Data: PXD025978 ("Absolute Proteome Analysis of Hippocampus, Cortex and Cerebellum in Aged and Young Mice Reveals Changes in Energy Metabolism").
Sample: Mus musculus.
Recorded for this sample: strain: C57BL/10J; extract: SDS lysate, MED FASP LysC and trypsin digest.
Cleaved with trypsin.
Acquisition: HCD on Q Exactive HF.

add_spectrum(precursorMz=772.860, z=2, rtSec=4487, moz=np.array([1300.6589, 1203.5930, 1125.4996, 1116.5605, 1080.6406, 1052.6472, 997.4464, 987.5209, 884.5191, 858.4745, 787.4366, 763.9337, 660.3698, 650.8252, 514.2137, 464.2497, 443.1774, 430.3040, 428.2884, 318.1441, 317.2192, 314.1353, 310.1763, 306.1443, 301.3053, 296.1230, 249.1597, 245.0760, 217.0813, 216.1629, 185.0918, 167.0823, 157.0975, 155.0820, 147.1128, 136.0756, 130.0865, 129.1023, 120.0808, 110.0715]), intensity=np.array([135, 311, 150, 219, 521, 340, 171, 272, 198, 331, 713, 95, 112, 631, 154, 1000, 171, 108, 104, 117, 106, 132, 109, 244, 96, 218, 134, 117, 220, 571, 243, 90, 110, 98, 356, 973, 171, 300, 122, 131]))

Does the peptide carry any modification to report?
No.

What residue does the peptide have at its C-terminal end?
Residue: lysine (K).

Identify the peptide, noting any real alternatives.
DEPSEEAPMELGLK
Match probability: 0.99

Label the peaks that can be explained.
129.1023 -> y1-H2O, 130.0865 -> y1-NH3, 147.1128 -> y1, 217.0813 -> a2, 245.0760 -> b2, 314.1353 -> a3, 317.2192 -> y3, 430.3040 -> y4, 443.1774 -> int EPSE, 514.2137 -> int PSEEA, 650.8252 -> y12++, 787.4366 -> y7, 858.4745 -> y8, 987.5209 -> y9, 1116.5605 -> y10, 1203.5930 -> y11, 1300.6589 -> y12

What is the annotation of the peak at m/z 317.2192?
At m/z 317.2192 the ion is y3, which denotes the last 3 residues (GLK), charge 1+.

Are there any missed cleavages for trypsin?
Missed sites: 0.

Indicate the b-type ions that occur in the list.
b2.